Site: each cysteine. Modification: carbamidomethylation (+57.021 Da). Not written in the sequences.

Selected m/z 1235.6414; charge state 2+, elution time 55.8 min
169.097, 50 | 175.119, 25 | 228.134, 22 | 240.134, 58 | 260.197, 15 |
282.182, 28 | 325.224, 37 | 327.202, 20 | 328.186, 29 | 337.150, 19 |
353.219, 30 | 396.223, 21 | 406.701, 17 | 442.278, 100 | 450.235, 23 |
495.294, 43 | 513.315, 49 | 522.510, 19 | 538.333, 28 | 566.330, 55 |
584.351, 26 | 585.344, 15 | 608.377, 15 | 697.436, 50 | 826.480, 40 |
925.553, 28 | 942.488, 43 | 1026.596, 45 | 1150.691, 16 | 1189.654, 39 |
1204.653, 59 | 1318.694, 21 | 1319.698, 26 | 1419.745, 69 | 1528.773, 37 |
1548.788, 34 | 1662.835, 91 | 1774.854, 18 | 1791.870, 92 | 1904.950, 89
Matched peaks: 175.119: y1, 442.278: y4, 513.315: y5, 584.351: y6, 697.436: y7, 826.480: y8, 925.553: y9, 1026.596: y10, 1189.654: y11, 1318.694: y12, 1419.745: y13, 1548.788: y14, 1662.835: y15, 1791.870: y16, 1904.950: y17, 169.097: b2, 240.134: b3, 353.219: b4, 566.330: b6, 1774.854: y16-NH3, 450.235: b5-NH3, 325.224: a4, 538.333: a6, 228.134: IN internal, 282.182: PAI internal, 327.202: INV internal, 396.223: PAIN internal, 495.294: PAINV internal, 608.377: PAINVL internal, 1319.698: y12 13C
Likeliest peptide: APAINVLENETEYTVELAAPGLR
Assignment confidence: firm
Formula: C109H176N28O37
Share of listed intensity explained: 83%
Cleavages seen: 18 of 22
Neutral mass: 2469.268 Da
Termini: one end was not made by the enzyme
Order taken from the database: A1-P2, N5-V6, P20-L22

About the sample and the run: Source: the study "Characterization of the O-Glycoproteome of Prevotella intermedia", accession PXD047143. The sample under study is from Prevotella intermedia ATCC 25611 = DSM 20706. Peptides were generated by digestion with trypsin. Note that the instrument was Orbitrap Fusion Lumos.